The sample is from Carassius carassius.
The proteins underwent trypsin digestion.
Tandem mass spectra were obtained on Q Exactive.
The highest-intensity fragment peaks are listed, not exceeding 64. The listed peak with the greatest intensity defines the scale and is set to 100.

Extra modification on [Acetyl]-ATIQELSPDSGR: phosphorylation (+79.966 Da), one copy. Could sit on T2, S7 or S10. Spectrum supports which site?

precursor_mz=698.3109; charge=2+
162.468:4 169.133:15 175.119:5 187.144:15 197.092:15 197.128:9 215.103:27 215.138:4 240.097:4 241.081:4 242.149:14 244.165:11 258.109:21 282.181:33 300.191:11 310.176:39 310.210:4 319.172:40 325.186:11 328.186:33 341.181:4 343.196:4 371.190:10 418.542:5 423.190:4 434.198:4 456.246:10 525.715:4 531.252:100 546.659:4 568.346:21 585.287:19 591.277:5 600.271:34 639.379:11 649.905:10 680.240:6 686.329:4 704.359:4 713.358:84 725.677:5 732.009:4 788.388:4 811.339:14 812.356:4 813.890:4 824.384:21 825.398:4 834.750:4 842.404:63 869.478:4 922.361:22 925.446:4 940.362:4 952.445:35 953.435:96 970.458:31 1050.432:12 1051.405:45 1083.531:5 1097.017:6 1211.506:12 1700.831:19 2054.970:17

Site assignment: S7 ([Acetyl]-ATIQELS[Phospho]PDSGR). Agreement with y3+ at 319.172, y4+ at 434.198 and y5+ at 531.252 is found for S7 but not for S10. The ion evidence from b2+ at 215.103, b3+ at 328.186 and b5+ at 585.287 matches a modified S7 and not a modification on T2.

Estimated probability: 99%
Fragment ions:
175.119: y1+
319.172: y3+
434.198: y4+
531.252: y5+
811.339: y7+
215.103: b2+
328.186: b3+
456.246: b4+
585.287: b5+
600.271: y6-H3PO4+
680.240: y6-H2O+
713.358: y7-H3PO4+
842.404: y8-H3PO4+
922.361: y8-H2O+
970.458: y9-H3PO4+
1050.432: y9-H2O+
1051.405: y9-NH3+
525.715: y9-H2O++
197.092: b2-H2O+
310.176: b3-H2O+
300.191: a3+
187.144: internal TI-CO
197.128: internal TI-H2O
215.138: internal TI
240.097: internal QE-H2O
242.149: internal IQ
258.109: internal QE
325.186: internal TIQ-H2O
343.196: internal TIQ
371.190: internal IQE